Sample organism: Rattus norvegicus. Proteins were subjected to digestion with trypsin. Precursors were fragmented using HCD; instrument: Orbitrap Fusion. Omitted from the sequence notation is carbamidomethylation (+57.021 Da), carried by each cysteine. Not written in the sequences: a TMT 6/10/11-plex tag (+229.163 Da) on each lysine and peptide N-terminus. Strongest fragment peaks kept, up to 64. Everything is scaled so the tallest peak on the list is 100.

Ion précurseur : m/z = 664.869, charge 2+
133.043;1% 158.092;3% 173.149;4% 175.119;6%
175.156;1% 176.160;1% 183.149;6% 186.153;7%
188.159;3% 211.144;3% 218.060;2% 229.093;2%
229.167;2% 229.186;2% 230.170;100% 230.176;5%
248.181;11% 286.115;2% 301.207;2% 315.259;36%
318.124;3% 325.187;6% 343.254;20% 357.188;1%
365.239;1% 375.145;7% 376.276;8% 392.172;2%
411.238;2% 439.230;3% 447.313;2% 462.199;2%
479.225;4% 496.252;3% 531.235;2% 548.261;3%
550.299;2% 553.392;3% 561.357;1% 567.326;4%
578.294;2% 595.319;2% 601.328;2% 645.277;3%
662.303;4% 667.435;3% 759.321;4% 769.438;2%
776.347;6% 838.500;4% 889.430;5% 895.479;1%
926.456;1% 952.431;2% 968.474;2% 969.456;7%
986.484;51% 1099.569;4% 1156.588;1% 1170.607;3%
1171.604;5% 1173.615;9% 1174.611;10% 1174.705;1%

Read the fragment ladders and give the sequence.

The 2+ precursor at m/z 664.869 corresponds to a neutral mass of 1327.723 Da.

y series from the C-terminal end, starting value H2O + H+ (19.018):
y1 175.119: +156.101 = R
y3 392.172: +217.053 = a gap that may be C(+57.02) + G (this step gives no order)
y? 548.261: +156.089 = a gap that may be R, or G + V (this step gives no order)
y? 662.303: +114.042 = N
y? 776.347: +114.044 = N
y? 889.430: +113.083 = L/I
y? 986.484: +97.054 = P
MH+ - last y ion: 342.25 = L/I with the terminal +229.16

Beginning at a proton (1.007), read the b ions from the N-terminus:
b1 343.254: +342.247 = L/I with the terminal +229.16
b3 553.392: +210.138 = a gap that may be L/I + P (this step gives no order)
b4 667.435: +114.043 = N
b6 838.500: +171.065 = a gap that may be G + N (this step gives no order)

b 838.500 plus y 548.261 differs from the neutral mass plus two protons by 57.02 = G
b 838.500 plus y 392.172 differs from the neutral mass plus two protons by 99.07 = V

The steps fix LPLNNGV<217.053>R, where a mass stands for residues that they leave open. Mass does not tell L from I, so L stands for either.

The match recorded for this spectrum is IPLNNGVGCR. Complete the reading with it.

GC[Carbamidomethyl] weighs 217.052, for the gap of 217.053.
The whole peptide comes to 1327.723 Da, against 1327.723 measured.

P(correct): 0.99
Fragment ions:
133.043 imm. C(cam)
158.092 y1-NH3
175.119 y1
183.149 PL-CO internal
211.144 PL internal
218.060 GC internal
229.093 NN internal
230.170 intact tag
286.115 NNG internal
315.259 a1
318.124 y2-NH3
325.187 PLN internal
343.254 b1
375.145 y3-NH3
392.172 y3
439.230 PLNN internal
496.252 PLNNG internal
531.235 y5-NH3
548.261 y5
553.392 b3
595.319 PLNNGV internal
645.277 y6-NH3
662.303 y6
667.435 b4
759.321 y7-NH3
776.347 y7
838.500 b6
889.430 y8
969.456 y9-NH3
986.484 y9